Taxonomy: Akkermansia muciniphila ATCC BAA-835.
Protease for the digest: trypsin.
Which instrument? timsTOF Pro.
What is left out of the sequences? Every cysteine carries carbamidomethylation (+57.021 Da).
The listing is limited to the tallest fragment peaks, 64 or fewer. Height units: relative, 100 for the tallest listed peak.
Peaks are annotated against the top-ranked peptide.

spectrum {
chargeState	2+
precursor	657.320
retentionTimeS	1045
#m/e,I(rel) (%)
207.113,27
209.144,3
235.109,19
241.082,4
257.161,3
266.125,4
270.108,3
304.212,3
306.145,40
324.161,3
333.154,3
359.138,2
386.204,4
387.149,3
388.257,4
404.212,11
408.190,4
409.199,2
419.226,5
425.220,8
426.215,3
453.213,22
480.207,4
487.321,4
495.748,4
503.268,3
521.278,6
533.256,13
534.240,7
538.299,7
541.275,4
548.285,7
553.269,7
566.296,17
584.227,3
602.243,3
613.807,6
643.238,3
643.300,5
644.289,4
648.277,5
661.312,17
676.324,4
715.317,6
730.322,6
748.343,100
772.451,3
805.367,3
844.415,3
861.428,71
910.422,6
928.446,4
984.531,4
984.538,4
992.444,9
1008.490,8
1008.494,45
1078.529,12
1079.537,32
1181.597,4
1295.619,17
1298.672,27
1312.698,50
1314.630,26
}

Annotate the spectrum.
a2 = 207.113 | b2 = 235.109 | y2-H2O = 257.161 | b3 = 306.145 | y3-H2O = 386.204 | internal-QEE = 387.149 | y3 = 404.212 | internal-AFLS = 419.226 | a4 = 425.220 | b4 = 453.213 | y8-H2O++ = 495.748 | y4 = 533.256 | a5 = 538.299 | b5-H2O = 548.285 | b5 = 566.296 | y10++ = 613.807 | y5-H2O = 643.300 | y5-NH3 = 644.289 | y5 = 661.312 | y6 = 748.343 | y7-NH3 = 844.415 | y7 = 861.428 | b8 = 910.422 | y8 = 1008.494 | y9 = 1079.537

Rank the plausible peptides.
SFAFLSQEEQK (prob. 99%)

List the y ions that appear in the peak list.
y3, y4, y5, y6, y7, y8, y9 and y10.

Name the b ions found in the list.
b2, b3, b4, b5 and b8.

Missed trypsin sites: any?
None.